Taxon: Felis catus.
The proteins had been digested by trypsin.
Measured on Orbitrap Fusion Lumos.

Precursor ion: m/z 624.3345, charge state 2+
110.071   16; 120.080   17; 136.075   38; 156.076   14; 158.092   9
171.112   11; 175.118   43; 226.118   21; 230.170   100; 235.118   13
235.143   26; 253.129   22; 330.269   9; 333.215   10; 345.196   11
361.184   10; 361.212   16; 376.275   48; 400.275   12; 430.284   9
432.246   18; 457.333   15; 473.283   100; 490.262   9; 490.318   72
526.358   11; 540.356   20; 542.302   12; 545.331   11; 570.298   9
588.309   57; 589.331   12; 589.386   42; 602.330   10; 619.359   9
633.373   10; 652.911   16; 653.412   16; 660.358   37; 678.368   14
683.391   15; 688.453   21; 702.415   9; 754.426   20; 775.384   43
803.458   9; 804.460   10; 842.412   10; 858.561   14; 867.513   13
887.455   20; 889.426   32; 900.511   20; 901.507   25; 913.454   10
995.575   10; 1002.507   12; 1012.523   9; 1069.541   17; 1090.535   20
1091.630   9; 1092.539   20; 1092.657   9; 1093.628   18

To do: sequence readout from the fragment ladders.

Precursor m/z 624.3345 at 2+ works out to 1246.654 Da neutral mass.

y series | from C-terminus | start H2O + H+ (19.018):
y1 175.118: +156.100 = R
y(n) 473.283: +298.165 = a stretch of undetermined residues
y(n) 588.309: +115.026 = maybe D
y(n) 887.455: +299.146 = perhaps L/I + W (order unknown)
Last y ion to MH+: 360.21 = M with the terminal +229.16

From a start of one proton (1.007), the b ions read from the N-terminal end:
b1 361.212: +360.205 = M with the terminal +229.16
b2 432.246: +71.034 = A
b3 545.331: +113.085 = L/I
b4 660.358: +115.027 = D
b5 775.384: +115.026 = maybe D
b(n) 889.426: +114.042 = maybe N, or G + G
b(n) 1002.507: +113.081 = L/I
Taking water and the last b ion from MH+ leaves 227.14 = perhaps A + R, or L/I + N, or Q + V (order unknown)

Between the cleavages of b 1002.507 and y 175.118, by the precursor mass: 71.04 = A

Result: [+229.1629]-MALD(115.026 Da)(114.042 Da)LAR, incomplete where a mass is shown. I and L are not distinguished.

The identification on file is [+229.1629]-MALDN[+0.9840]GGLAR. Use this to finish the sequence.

115.026 Da is N[+0.9840], whose residues add up to 115.027.
114.042 Da is GG, whose residues add up to 114.043.
The peptide's calculated mass is 1246.654 Da.

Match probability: 0.99
Explained peaks:
175.118  y1
473.283  y5
588.309  y6
887.455  y9
361.212  b1
432.246  b2
545.331  b3
660.358  b4
775.384  b5
889.426  b7
1002.507  b8
158.092  y1-NH3
333.215  a1
230.170  intact tag